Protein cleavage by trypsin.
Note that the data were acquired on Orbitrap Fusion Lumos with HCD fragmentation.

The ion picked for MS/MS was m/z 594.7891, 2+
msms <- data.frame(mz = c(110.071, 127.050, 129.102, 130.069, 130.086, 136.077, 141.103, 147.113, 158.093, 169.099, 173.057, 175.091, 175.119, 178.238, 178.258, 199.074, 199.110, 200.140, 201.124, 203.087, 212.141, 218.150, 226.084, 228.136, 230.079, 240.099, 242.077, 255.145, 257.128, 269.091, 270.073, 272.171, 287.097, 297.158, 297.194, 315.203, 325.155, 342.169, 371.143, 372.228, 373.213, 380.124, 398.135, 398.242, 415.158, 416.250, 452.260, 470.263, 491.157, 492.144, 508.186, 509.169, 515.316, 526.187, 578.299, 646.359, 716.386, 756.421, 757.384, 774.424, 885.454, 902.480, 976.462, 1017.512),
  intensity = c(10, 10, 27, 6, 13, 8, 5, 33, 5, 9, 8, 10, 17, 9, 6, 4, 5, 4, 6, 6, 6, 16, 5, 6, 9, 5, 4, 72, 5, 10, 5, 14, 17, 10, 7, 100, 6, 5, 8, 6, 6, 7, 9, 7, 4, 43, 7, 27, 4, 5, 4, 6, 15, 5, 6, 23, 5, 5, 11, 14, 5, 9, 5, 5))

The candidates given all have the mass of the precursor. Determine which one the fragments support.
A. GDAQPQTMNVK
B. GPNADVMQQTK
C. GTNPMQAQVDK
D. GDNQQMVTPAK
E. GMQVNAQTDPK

Result: D, GDNQQMVTPAK. Matched b and y ion counts: 2 for A, 1 for B, 1 for C, 11 for D and 1 for E.

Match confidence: 0.99
Peak identities:
| m/z | ion |
|---|---|
| 129.10 | y1-H2O |
| 130.09 | y1-NH3 |
| 141.10 | internal PA-CO |
| 147.11 | y1 |
| 169.10 | internal PA |
| 173.06 | b2 |
| 199.11 | internal TP |
| 200.14 | y2-H2O |
| 201.12 | y2-NH3 |
| 218.15 | y2 |
| 230.08 | internal DN |
| 269.09 | b3-H2O |
| 270.07 | b3-NH3 |
| 287.10 | b3 |
| 297.19 | y3-H2O |
| 315.20 | y3 |
| 398.14 | b4-NH3 |
| 398.24 | y4-H2O |
| 415.16 | b4 |
| 416.25 | y4 |
| 515.32 | y5 |
| 526.19 | b5-NH3 |
| 646.36 | y6 |
| 757.38 | y7-NH3 |
| 774.42 | y7 |
| 885.45 | y8-NH3 |
| 902.48 | y8 |